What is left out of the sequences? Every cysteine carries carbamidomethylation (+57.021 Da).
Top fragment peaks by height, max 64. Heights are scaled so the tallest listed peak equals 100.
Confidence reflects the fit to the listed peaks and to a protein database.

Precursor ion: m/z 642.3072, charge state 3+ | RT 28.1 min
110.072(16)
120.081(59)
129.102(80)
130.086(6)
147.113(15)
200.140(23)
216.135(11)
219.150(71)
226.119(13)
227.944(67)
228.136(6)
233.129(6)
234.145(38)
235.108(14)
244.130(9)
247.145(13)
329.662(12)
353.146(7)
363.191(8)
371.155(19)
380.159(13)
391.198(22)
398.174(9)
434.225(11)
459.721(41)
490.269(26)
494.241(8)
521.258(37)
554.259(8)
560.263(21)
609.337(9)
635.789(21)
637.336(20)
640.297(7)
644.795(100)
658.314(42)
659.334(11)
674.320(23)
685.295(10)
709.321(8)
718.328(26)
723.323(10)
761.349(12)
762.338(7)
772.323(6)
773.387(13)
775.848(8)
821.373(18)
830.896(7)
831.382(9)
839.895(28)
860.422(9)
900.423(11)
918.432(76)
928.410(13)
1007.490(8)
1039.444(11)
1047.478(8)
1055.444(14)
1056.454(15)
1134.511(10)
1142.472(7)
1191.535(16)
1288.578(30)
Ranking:
1. FVKDFPGSEPYHSAESK	0.99
Elemental formula: C88H125N21O28
Theoretical neutral mass: 1923.9003 Da
Mass error: -0.3 ppm
Intensity explained: 76%
Cleavages seen: 15 of 16
Protein match: Septin-4 (Septin4, P28661)
Organism: Mus musculus
Precursor neutral mass: 1923.900 Da
Order taken from the database: F1-V2
Explained peaks: y12 2+ (644.80), y1-H2O (129.10), y8 (918.43), a2 (219.15), imm(F) (120.08), y6 (658.31), y8 2+ (459.72), y2 (234.15), y5 (521.26), y12 (1288.58), y15 2+ (839.90), y13 2+ (718.33), b4 (490.27), int. KDF (391.20), y15 3+ (560.26), y12-H2O 2+ (635.79), b5 (637.34), int. PGSE (371.16), y7 (821.37), imm(H) (110.07), y11 (1191.54), y1 (147.11), b2 (247.15), y6 2+ (329.66), y2-H2O (216.14), y4 (434.23), y8-H2O (900.42), int. PYHSAE (685.30), y10 (1134.51), y15-NH3 2+ (831.38), int. KD (244.13), b8-H2O (860.42), a5 (609.34), y13-H2O 2+ (709.32), y14 2+ (775.85), y9 (1047.48), y3 (363.19), b9 (1007.49), y6-H2O (640.30), y15-H2O 2+ (830.90), y1-NH3 (130.09)

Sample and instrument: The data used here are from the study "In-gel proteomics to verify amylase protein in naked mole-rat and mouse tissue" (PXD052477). The study's record names Mus musculus and Heterocephalus glaber. The sample: extract: in-gel tryptic digest. Enzyme used for proteolysis: trypsin. Measured on Orbitrap Exploris 480 (HCD).